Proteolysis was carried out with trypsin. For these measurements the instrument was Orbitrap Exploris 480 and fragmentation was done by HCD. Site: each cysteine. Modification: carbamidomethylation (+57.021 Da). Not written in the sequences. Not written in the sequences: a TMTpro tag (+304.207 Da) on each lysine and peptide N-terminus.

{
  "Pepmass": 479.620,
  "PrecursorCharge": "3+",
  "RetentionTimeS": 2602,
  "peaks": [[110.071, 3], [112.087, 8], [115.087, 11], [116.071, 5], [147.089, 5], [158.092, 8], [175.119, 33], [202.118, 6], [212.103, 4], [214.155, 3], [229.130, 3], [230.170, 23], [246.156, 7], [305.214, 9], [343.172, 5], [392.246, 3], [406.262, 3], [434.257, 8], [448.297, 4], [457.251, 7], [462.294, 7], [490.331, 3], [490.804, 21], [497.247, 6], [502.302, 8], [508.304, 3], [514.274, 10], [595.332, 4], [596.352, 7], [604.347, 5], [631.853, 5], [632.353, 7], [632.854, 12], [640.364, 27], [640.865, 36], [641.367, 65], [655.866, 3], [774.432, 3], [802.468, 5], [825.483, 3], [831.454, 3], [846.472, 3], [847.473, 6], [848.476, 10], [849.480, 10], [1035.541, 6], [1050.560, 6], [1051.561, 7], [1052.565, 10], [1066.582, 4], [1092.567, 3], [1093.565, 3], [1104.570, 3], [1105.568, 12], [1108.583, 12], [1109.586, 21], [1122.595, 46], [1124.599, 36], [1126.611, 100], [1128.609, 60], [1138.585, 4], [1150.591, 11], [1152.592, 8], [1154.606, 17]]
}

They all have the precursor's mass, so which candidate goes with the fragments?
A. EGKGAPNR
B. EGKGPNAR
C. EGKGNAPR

Answer: B

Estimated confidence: confident
Assigned peaks:
Imm-R-NH3	112.087
y1-NH3	158.092
y1	175.119
y4^2	229.130
y2	246.156
tag ion	305.214
y3-NH3	343.172
a1	406.262
b1	434.257
y4	457.251
b3^2	462.294
b4^2	490.804
y5-NH3	497.247
y7^2	502.302
y5	514.274
b6^2	596.352